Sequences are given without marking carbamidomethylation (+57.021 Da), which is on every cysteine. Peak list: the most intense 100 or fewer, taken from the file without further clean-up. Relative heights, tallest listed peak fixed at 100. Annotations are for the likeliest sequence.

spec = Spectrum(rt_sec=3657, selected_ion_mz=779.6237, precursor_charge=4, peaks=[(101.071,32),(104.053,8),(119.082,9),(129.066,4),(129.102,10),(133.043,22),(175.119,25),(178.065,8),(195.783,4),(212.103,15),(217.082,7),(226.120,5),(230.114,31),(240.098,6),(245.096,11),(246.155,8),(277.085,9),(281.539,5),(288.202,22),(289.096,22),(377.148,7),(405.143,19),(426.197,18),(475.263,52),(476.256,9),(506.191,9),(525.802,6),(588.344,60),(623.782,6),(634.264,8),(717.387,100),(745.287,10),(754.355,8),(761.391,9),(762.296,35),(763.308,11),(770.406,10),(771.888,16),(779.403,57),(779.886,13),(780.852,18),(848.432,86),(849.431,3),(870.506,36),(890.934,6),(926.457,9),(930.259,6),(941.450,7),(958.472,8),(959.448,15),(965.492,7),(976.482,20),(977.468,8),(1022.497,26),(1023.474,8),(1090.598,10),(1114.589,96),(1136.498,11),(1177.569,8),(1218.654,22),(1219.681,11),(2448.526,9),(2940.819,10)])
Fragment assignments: 175.119 = y1 | 246.155 = y2 | 475.263 = y4 | 588.344 = y5 | 717.387 = y6 | 848.432 = y7 | 976.482 = y8 | 1136.498 = y9 | 1022.497 = y17^2 | 1177.569 = y20^2 | 754.355 = y25^4 | 230.114 = b2 | 377.148 = b3 | 506.191 = b4 | 762.296 = b6 | 890.934 = b15^2 | 926.457 = b16^2 | 958.472 = y8-18 | 959.448 = y8-17 | 623.782 = y10-18^2 | 212.103 = b2-18 | 745.287 = b6-17 | 226.120 = int. QP | 277.085 = int. M[+15.9949]E | 289.096 = int. QC | 405.143 = int. QM[+15.9949]E | 426.197 = int. PNVD | 101.071 = immonium Q | 104.053 = immonium M | 133.043 = immonium C(cam) | 849.431 = y7 M+1
Candidate: TQM[+15.9949]EQQPNVDVRPQLAQCQMELTQAR, probability 99%
Formula: C126H211N41O45S3
Theoretical neutral mass: 3114.4645 Da
Intensity explained: 60%
Bonds covered: 16 of 25
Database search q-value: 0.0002
Precursor neutral mass: 3114.466 Da

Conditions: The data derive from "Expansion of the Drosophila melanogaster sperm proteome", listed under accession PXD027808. The analysed material came from Drosophila melanogaster. Recorded for this sample: strain: w1118; material: sperm from seminal vesicles; time: 7 days old; medium: cornmeal medium. The digestion used trypsin. MS instrument: Q Exactive.